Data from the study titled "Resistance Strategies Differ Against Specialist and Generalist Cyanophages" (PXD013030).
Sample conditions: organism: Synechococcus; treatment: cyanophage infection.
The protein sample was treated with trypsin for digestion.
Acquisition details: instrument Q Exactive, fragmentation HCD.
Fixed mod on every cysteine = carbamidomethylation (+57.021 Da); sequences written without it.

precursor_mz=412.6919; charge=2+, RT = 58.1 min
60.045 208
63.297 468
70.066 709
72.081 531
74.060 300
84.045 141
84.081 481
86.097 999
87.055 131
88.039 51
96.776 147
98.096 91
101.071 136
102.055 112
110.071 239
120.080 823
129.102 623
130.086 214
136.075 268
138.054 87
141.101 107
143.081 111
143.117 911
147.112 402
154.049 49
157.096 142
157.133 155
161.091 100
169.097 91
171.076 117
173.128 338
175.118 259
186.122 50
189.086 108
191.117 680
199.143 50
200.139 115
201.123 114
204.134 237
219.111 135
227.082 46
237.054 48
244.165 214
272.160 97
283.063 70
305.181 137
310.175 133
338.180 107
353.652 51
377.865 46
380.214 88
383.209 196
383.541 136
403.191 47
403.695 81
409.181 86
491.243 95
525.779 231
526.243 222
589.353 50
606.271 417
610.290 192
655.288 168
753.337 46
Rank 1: not identified